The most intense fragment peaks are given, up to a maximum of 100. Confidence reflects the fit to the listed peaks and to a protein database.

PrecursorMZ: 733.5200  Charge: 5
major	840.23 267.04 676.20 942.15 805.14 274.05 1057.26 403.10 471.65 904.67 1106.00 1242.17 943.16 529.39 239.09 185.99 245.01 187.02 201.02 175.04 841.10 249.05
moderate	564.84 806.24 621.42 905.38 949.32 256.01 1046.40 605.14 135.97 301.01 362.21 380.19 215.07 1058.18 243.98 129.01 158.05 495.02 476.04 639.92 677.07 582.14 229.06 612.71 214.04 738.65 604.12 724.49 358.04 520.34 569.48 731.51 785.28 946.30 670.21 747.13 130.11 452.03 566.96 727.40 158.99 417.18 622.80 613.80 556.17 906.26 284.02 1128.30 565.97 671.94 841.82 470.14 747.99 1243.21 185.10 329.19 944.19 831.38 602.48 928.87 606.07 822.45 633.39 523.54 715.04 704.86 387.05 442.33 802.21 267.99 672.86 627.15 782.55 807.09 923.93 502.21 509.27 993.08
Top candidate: HEIDSYDDRFQSADETGQDLVNAN[Deamidated]HEASDEVR
Conf.: strong, 90%
Could also be: -
Molecular formula: C150H223N45O63
Calculated mass: 3662.5629 Da
Cleavages seen: 18 of 31
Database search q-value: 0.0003
Protein match: Spectrin alpha chain, erythrocytic 1 (SPTA1, P02549)
Location: 417-448
Organism: Homo sapiens
Stretches of unproven order: H1-E2, Y6-F10, Q11-S12, A13-D14, E15-Q18, D19-V21, S28-D29
Identified fragments:
- 267.04: b2
- 676.20: y6
- 942.15: y8
- 805.14: y7
- 274.05: y2
- 1057.26: y9
- 403.10: y3
- 1242.17: y11
- 943.16: y8 M+1
- 239.09: a2
- 175.04: y1
- 806.24: y7 M+1
- 256.01: y2-H2O
- 605.14: y5
- 135.97: immonium Y
- 380.19: b3
- 1058.18: y9 M+1
- 495.02: b4
- 639.92: b10++
- 677.07: y6 M+1
- 582.14: b5
- 724.49: y20+++
- 785.28: y14++
- 946.30: b16-H2O++
- 1128.30: y10
- 1243.21: y11 M+1
- 993.08: y18++

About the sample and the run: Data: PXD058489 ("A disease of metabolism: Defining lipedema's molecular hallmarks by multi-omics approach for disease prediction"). Organism(s): Homo sapiens. Experimental condition: run type: fraction series; material: subcutaneous adipose tissue; fraction: gel slice 1. Protein digestion was performed with trypsin. These spectra were measured on Orbitrap Fusion Lumos. Fragment masses are of low resolution, good to about 0.5 m/z.